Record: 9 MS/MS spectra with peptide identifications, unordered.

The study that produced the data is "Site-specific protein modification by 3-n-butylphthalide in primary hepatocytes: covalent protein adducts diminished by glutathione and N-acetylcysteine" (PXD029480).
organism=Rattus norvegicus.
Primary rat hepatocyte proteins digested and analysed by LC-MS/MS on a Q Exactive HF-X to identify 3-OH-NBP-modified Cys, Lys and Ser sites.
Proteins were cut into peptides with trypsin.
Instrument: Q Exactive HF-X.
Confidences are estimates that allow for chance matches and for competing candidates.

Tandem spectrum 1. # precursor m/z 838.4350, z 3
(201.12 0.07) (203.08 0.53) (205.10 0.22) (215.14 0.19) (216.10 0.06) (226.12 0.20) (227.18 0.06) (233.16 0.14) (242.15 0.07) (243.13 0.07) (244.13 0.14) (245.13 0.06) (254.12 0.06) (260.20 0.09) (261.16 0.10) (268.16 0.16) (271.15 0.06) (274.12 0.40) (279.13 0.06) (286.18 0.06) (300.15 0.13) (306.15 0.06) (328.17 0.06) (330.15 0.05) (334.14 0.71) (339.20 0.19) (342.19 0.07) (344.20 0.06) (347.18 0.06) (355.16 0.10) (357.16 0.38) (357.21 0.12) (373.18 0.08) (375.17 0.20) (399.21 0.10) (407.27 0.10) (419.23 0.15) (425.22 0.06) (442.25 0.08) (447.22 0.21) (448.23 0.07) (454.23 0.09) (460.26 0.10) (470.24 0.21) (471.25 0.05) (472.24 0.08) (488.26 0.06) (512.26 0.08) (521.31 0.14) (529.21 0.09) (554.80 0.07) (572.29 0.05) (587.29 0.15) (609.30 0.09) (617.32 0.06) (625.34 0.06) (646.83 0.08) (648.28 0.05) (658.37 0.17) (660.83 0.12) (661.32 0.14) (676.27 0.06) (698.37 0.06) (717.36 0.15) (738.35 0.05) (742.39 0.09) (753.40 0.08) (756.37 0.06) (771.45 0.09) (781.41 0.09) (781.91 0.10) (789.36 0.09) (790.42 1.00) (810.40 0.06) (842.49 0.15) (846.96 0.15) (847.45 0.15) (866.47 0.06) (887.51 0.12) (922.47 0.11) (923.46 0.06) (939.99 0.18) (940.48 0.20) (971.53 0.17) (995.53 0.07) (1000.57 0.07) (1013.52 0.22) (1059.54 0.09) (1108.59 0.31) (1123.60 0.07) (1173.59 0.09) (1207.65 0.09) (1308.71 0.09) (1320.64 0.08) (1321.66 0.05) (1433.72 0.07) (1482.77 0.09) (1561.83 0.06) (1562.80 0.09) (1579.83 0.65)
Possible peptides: {"MAATLFGEIPSSTVHEALHNFLK": 0.99}
Calculated monoisotopic mass: 2512.2784 Da
Assignments:
215.14  internal TL
226.12  internal AAT-H2O
244.13  internal AAT
260.20  y2
261.16  y4^2
274.12  b3
334.14  internal FGE
357.16  b4-H2O
375.17  b4
407.27  y3
419.23  internal TLFG
460.26  a5
470.24  b5-H2O
472.24  internal PSSTV
488.26  b5
512.26  internal LHNF
521.31  y4
554.80  y9^2
609.30  internal PSSTVH
617.32  b6-H2O
658.37  y5
698.37  y12^2
771.45  y6
781.41  y14-H2O^2
781.91  y14-NH3^2
790.42  y14^2
842.49  y7
846.96  y15^2
939.99  y17^2
971.53  y8
1013.52  y18^2
1108.59  y9
1207.65  y10
1308.71  y11
1482.77  y13
1561.83  y14-H2O
1562.80  y14-NH3
1579.83  y14

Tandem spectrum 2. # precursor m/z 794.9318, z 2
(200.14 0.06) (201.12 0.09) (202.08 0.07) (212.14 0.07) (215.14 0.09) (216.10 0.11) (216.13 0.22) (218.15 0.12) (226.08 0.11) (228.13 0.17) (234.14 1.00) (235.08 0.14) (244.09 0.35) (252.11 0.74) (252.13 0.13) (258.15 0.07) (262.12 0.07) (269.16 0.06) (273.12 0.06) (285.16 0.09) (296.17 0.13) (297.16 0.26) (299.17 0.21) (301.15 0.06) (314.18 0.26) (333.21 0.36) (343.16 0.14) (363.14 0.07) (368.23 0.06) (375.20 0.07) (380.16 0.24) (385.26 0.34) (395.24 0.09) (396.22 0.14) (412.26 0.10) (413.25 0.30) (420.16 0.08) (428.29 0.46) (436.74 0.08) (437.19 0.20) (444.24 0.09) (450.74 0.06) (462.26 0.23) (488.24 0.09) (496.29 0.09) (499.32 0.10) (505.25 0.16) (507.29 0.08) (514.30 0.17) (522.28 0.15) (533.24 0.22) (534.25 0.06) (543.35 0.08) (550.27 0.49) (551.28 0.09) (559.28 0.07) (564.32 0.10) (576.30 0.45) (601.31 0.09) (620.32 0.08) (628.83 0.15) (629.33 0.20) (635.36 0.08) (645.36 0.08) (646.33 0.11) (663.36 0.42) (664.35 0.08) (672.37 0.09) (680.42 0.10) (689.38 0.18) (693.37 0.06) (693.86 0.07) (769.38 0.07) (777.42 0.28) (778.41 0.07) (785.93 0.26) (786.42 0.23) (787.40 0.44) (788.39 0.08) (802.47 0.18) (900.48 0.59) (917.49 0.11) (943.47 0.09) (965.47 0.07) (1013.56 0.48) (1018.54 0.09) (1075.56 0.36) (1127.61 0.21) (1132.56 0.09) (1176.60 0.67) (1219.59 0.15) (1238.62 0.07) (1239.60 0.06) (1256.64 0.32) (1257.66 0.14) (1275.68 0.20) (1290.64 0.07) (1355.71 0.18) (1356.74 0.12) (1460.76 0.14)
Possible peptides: {"KGQVTGTDLINEVSK": 0.99}
Calculated monoisotopic mass: 1587.8468 Da
Assignments:
216.13  y2-H2O
296.17  b3-H2O
297.16  b3-NH3
314.18  b3
333.21  y3
343.16  internal NEV
395.24  b4-H2O
396.22  b4-NH3
413.25  b4
444.24  y4-H2O
450.74  b9^2
462.26  y4
496.29  b5-H2O
507.29  b10^2
514.30  b5
559.28  y5-NH3
576.30  y5
620.32  b12-NH3^2
628.83  b12^2
629.33  y12-H2O^2
672.37  b7
689.38  y6
693.37  y13-H2O^2
693.86  y13-NH3^2
769.38  b8-H2O
785.93  parent-H2O^2
786.42  parent-NH3^2
787.40  b8
802.47  y7
900.48  b9
917.49  y8
1013.56  b10
1018.54  y9
1075.56  y10
1127.61  b11
1176.60  y11
1238.62  b12-H2O
1239.60  b12-NH3
1256.64  b12
1257.66  y12-H2O
1275.68  y12
1355.71  b13
1460.76  y14

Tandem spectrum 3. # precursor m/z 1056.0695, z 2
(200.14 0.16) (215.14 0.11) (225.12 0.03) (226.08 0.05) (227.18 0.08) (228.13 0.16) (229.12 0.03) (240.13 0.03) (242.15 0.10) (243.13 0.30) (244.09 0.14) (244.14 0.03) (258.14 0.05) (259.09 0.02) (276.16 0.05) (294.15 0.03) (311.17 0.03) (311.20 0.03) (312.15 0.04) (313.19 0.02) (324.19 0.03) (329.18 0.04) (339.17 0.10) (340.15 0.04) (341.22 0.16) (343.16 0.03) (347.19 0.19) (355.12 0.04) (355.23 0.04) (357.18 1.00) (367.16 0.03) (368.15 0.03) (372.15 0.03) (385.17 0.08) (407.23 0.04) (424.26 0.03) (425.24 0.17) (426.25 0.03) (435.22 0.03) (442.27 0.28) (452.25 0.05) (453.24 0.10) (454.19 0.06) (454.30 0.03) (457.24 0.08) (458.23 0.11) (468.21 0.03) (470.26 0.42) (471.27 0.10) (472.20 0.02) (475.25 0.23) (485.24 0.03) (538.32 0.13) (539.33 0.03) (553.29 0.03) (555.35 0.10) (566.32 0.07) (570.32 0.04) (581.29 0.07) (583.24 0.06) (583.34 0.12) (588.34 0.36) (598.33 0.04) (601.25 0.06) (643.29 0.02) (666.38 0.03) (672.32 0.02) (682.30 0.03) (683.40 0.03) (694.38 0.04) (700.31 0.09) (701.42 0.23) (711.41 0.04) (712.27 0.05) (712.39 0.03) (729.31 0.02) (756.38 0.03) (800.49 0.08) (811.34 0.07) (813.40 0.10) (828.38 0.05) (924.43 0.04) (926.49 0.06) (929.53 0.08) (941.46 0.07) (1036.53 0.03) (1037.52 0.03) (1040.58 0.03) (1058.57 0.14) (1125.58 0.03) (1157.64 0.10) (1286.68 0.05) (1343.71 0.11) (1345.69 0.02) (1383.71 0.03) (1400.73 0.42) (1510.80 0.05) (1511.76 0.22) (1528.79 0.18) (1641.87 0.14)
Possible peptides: {"LENLLQGGEVEEVILQAEK": 0.99}
Calculated monoisotopic mass: 2110.1158 Da
Assignments:
215.14  a2
225.12  b2-H2O
229.12  internal EV
242.15  internal LQ
243.13  b2
258.14  y2-H2O
276.16  y2
313.19  internal LQA
329.18  a3
339.17  b3-H2O
340.15  b3-NH3
341.22  internal NLL
343.16  internal GGEV
347.19  y3
357.18  b3
372.15  internal QGGE
452.25  b4-H2O
453.24  b4-NH3
454.30  internal VILQ
457.24  y4-H2O
458.23  y4-NH3
470.26  b4
475.25  y4
555.35  a5
566.32  b5-NH3
570.32  y5-H2O
583.34  b5
588.34  y5
683.40  y6-H2O
694.38  b6-NH3
701.42  y6
711.41  b6
756.38  y14-NH3^2
800.49  y7
926.49  y17-NH3^2
929.53  y8
1036.53  b10-NH3
1040.58  y9-H2O
1058.57  y9
1157.64  y10
1286.68  y11
1343.71  y12
1383.71  y13-NH3
1400.73  y13
1510.80  y14-H2O
1511.76  y14-NH3
1528.79  y14
1641.87  y15

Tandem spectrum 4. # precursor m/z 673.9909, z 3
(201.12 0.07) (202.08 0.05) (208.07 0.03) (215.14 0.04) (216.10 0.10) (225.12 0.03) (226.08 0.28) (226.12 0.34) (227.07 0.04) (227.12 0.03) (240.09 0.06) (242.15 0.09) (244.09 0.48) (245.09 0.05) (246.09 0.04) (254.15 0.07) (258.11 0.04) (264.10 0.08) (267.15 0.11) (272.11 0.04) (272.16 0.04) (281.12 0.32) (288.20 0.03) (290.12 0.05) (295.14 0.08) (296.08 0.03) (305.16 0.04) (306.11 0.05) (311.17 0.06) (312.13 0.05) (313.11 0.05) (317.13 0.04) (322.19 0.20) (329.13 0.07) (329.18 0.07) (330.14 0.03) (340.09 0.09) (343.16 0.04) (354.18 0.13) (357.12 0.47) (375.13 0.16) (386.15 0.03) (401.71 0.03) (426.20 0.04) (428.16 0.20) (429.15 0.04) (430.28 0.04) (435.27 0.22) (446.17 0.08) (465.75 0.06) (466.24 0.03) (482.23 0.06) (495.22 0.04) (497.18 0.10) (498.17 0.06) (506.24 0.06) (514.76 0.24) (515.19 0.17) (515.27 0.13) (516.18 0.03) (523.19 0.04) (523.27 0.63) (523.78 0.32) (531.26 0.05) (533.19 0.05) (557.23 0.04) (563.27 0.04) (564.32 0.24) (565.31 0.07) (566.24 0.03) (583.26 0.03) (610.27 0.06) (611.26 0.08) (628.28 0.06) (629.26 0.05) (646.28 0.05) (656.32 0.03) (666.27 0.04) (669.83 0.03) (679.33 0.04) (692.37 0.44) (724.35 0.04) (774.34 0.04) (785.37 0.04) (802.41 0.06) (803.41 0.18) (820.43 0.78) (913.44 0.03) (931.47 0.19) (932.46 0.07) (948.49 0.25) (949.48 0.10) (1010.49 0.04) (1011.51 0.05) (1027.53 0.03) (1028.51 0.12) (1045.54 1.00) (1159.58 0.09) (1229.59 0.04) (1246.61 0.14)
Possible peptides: {"ENMASLQSNPQQQELFR": 0.99}
Calculated monoisotopic mass: 2018.9480 Da
Assignments:
202.08  internal SN
216.10  a2
226.08  b2-H2O
226.12  internal PQ
227.07  b2-NH3
242.15  internal LQ
244.09  b2
246.09  internal NM
254.15  internal ASL-H2O
258.11  internal QE
272.16  internal ASL
305.16  y2-NH3
311.17  internal SLQ-H2O
312.13  internal QSN-H2O
322.19  y2
329.18  internal SLQ
330.14  internal QSN
357.12  b3-H2O
375.13  b3
401.71  y6-H2O^2
428.16  b4-H2O
429.15  b4-NH3
435.27  y3
446.17  b4
465.75  y7-H2O^2
466.24  y7-NH3^2
514.76  y8-NH3^2
515.19  b5-H2O
516.18  b5-NH3
523.27  y8^2
564.32  y4
628.28  b6-H2O
629.26  b6-NH3
646.28  b6
679.33  y11-NH3^2
692.37  y5
774.34  b7
802.41  y6-H2O
803.41  y6-NH3
820.43  y6
931.47  y7-NH3
948.49  y7
1027.53  y8-H2O
1028.51  y8-NH3
1045.54  y8
1159.58  y9
1229.59  y10-NH3
1246.61  y10

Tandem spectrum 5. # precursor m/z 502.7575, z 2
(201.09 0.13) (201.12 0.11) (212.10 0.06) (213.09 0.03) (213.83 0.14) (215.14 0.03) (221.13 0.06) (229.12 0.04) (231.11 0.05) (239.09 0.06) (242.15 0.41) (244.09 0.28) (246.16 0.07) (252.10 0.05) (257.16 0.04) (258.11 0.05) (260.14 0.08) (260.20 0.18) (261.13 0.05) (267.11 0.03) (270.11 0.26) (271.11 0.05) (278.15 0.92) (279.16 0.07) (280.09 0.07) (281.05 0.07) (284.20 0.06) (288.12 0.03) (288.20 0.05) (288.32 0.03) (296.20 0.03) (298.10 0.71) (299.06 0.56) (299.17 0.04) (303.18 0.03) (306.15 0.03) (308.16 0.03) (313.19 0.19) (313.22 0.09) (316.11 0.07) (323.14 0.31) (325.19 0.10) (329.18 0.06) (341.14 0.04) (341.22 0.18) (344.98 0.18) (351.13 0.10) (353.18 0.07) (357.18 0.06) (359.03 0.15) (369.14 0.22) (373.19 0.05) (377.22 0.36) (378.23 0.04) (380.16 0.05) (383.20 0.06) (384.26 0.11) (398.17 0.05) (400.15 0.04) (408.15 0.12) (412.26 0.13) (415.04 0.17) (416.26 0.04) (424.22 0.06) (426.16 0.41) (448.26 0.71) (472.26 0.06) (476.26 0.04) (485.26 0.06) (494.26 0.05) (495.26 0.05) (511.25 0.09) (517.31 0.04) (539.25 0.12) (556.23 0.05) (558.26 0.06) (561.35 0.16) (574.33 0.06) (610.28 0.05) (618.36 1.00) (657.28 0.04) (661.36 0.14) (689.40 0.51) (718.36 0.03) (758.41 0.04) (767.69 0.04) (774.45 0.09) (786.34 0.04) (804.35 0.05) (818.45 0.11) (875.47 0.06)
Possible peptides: {"EGEAGIAVMK": 0.99}
Calculated monoisotopic mass: 1003.5008 Da
Assignments:
242.15  internal AGI
258.11  internal GEA
260.14  y2-H2O
261.13  y2-NH3
278.15  y2
288.12  a3
298.10  b3-H2O
316.11  b3
341.22  internal GIAV
369.14  b4-H2O
377.22  y3
426.16  b5-H2O
448.26  y4
539.25  b6-H2O
561.35  y5
610.28  b7-H2O
618.36  y6
689.40  y7
818.45  y8
875.47  y9

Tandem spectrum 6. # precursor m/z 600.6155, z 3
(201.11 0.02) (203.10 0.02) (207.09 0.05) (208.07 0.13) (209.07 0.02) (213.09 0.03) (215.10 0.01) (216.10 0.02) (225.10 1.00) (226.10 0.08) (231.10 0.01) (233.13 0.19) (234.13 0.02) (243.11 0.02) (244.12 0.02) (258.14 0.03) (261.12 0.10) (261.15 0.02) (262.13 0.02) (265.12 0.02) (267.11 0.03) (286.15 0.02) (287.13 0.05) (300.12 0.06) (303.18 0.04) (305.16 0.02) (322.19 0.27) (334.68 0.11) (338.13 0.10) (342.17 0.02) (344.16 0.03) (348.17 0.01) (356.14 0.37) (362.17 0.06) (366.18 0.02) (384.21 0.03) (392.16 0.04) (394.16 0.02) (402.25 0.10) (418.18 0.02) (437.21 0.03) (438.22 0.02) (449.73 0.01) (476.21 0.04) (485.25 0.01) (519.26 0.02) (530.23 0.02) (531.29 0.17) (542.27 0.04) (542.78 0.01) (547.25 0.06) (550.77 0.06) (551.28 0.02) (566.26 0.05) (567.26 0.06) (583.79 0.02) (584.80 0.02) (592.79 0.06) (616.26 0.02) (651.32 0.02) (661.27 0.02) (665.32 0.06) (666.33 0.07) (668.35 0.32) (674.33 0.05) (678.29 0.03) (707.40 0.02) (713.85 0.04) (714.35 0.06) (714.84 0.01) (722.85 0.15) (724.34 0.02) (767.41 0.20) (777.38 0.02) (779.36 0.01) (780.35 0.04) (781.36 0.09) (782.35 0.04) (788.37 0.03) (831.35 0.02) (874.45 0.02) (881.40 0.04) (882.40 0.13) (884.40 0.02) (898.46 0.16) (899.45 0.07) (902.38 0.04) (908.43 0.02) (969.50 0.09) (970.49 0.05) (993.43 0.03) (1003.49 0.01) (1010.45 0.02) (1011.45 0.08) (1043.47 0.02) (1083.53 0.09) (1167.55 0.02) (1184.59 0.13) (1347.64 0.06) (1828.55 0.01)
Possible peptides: {"SHMPYTNAMVHEVQR": 0.99}
Calculated monoisotopic mass: 1798.8243 Da
Assignments:
207.09  b2-H2O
216.10  internal TN
225.10  b2
265.12  internal YT
267.11  internal HE
286.15  y2-NH3
303.18  y2
334.68  y5^2
338.13  b3-H2O
344.16  internal PYT-H2O
348.17  internal VHE-H2O
356.14  b3
362.17  internal PYT
366.18  internal VHE
384.21  y6^2
402.25  y3
418.18  internal TNAM
449.73  y7^2
485.25  y8^2
531.29  y4
542.27  y9^2
547.25  internal PYTNA
583.79  y10-H2O^2
592.79  y10^2
616.26  b5
651.32  y5-NH3
665.32  y11-H2O^2
668.35  y5
674.33  y11^2
678.29  internal PYTNAM
713.85  y12-H2O^2
714.35  y12-NH3^2
722.85  y12^2
767.41  y6
779.36  y13-H2O^2
788.37  y13^2
831.35  b7
898.46  y7
902.38  b8
969.50  y8
1083.53  y9
1167.55  y10-NH3
1184.59  y10
1347.64  y11

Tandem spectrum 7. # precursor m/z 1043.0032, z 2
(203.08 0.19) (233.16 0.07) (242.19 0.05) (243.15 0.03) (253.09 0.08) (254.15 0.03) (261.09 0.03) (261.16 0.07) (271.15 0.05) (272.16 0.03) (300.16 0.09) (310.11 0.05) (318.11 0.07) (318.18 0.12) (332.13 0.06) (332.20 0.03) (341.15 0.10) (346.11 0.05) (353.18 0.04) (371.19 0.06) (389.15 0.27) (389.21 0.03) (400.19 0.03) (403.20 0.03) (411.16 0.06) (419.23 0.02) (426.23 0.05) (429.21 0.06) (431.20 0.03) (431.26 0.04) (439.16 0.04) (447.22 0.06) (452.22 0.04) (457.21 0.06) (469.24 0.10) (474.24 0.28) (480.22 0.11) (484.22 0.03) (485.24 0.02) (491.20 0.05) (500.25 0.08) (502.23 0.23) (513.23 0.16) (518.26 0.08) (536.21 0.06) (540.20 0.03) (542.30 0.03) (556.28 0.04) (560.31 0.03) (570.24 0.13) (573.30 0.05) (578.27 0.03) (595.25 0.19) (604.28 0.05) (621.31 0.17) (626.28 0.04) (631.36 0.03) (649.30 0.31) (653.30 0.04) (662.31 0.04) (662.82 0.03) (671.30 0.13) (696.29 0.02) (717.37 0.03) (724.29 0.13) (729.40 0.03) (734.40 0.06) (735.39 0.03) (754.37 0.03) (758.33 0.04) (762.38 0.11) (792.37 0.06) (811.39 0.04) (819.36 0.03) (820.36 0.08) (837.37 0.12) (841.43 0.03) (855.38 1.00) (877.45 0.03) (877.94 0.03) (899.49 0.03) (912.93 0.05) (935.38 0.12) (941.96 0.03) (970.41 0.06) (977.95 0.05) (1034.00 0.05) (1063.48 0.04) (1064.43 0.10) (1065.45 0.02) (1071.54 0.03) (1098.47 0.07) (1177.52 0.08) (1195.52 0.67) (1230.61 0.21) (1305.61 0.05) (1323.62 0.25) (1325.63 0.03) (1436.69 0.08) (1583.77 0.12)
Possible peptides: {"AMEGIFIKPGADPSTGHDEL": 0.99}
Calculated monoisotopic mass: 2083.9885 Da
Assignments:
261.09  internal ME
261.16  internal IF
318.11  internal MEG
318.18  internal GIF
332.13  b3
389.15  b4
411.16  internal TGHD
447.22  internal EGIF
474.24  a5
480.22  internal PSTGH
484.22  b5-H2O
502.23  b5
513.23  y4
595.25  internal PSTGHD
649.30  b6
662.31  y13^2
671.30  y6
758.33  y7
762.38  b7
837.37  y8-H2O
855.38  y8
877.45  y17^2
912.93  b18^2
941.96  y18^2
970.41  y9
1034.00  parent-H2O^2
1098.47  y11
1177.52  y12-H2O
1195.52  y12
1230.61  b12
1305.61  y13-H2O
1323.62  y13
1436.69  y14
1583.77  y15

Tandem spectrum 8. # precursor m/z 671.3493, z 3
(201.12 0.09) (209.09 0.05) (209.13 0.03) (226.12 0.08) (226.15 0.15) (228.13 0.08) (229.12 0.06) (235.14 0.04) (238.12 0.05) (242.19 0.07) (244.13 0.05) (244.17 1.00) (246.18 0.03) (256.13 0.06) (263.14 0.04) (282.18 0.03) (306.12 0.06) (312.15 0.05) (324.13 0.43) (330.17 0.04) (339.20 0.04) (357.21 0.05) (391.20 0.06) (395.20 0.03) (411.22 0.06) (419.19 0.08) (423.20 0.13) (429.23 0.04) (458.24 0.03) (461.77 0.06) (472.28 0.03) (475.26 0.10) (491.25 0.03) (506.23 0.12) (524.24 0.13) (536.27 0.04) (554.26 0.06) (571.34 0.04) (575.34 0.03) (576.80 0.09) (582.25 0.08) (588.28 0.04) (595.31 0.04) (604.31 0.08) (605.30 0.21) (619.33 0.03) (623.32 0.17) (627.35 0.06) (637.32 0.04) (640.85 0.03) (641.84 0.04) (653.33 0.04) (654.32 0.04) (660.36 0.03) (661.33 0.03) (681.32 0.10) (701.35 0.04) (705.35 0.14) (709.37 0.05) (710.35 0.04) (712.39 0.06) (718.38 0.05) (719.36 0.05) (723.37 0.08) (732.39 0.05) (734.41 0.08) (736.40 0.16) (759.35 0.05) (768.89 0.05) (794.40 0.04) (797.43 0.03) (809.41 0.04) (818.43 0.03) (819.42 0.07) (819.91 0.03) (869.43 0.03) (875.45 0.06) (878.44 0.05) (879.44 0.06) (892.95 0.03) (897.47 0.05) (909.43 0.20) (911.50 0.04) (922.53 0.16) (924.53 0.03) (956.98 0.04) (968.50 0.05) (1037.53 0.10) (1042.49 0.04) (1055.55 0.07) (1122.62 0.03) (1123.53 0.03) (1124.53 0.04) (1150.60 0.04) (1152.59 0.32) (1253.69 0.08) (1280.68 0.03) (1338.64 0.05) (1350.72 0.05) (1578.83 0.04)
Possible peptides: {"DKIDASEPSFPLHESIVK": 0.90}
Calculated monoisotopic mass: 2011.0262 Da
Assignments:
226.12  b2-H2O
244.13  b2
246.18  y2
263.14  b5-H2O^2
339.20  b3-H2O
357.21  b3
461.77  y8^2
575.34  y5
627.35  y11^2
710.35  b13-H2O^2
712.39  y6
719.36  b13^2
759.35  b7
819.42  y15-H2O^2
819.91  y15-NH3^2
922.53  y8
1253.69  y11

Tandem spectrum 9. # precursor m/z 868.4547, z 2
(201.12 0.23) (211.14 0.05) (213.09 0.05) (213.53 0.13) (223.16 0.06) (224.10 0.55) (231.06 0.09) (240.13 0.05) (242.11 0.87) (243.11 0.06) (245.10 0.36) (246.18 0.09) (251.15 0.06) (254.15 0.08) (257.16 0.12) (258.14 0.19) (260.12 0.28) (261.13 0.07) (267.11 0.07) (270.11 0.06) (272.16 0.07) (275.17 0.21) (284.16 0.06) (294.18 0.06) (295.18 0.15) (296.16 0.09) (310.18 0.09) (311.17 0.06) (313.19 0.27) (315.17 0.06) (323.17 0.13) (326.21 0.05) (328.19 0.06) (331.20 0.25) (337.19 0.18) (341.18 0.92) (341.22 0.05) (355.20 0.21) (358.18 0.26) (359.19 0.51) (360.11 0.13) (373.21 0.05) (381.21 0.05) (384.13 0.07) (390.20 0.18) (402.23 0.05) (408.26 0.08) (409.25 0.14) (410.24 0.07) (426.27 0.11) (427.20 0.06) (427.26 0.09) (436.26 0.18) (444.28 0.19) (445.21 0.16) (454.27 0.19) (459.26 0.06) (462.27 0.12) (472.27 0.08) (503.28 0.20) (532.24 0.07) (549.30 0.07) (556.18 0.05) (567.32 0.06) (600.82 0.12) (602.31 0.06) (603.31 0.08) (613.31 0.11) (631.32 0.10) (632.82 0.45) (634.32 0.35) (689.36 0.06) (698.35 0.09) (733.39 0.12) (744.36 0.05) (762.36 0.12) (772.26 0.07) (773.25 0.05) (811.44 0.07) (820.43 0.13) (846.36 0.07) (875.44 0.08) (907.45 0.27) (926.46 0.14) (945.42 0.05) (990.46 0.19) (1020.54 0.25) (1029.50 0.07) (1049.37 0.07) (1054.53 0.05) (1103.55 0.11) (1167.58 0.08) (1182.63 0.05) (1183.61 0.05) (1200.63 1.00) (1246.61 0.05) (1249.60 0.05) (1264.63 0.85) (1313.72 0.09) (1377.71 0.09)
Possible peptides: {"GTTVLPM[+15.9949]LSSVMLDQK": 0.99}
Calculated monoisotopic mass: 1734.8896 Da
Assignments:
242.11  b3-H2O
257.16  y2-H2O
258.14  y2-NH3
260.12  b3
275.17  y2
331.20  a4
341.18  b4-H2O
358.18  internal LPM[+15.9949]
359.19  b4
390.20  y3
444.28  a5
445.21  internal PM[+15.9949]LS
454.27  b5-H2O
472.27  b5
503.28  y4
532.24  internal PM[+15.9949]LSS
600.82  y11-CH4SO^2
632.82  y11^2
634.32  y5
689.36  y12^2
698.35  b7-H2O
733.39  y6
811.44  b8-H2O
820.43  y7
907.45  y8
1020.54  y9
1167.58  y10
1200.63  y11-CH4SO
1246.61  y11-H2O
1264.63  y11
1313.72  y12-CH4SO
1377.71  y12